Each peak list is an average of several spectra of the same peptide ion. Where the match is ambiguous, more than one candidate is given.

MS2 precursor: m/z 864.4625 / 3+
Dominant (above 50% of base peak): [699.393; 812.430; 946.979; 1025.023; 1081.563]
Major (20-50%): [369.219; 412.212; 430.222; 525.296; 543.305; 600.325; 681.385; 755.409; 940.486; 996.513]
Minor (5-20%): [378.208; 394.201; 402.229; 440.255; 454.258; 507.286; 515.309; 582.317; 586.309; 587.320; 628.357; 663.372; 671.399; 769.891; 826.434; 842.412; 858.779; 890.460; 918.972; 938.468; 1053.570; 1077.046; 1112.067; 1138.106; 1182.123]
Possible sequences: {"ASASLLGVPLGHNSSFLQGPAFAPPR": "very likely, 90%"}
Mods: none; Formula: C118H183N33O33; Calculated monoisotopic mass: 2590.3656 Da; Cleavages seen: 12 of 25
What each peak is: 369.219 y3+; 378.208 y7++; 402.229 a5+; 412.212 b5-H2O+; 430.222 b5+; 440.255 y4+; 515.309 a6+; 525.296 b6-H2O+; 543.305 b6+; 582.317 b7-H2O+; 587.320 y5+; 600.325 b7+; 671.399 a8+; 681.385 b8-H2O+; 699.393 b8+; 755.409 y7+; 769.891 b16++; 812.430 y8+; 826.434 b17++; 858.779 precursor-NH3+++; 890.460 b18++; 918.972 b19++; 938.468 y18-NH3++; 940.486 y9+; 946.979 y18++; 996.513 y19++; 1025.023 y20++; 1053.570 y10+; 1081.563 y21++; 1112.067 b23++; 1138.106 y22++

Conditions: The sample analysed here came from Zea mays. Ions fragmented via CID.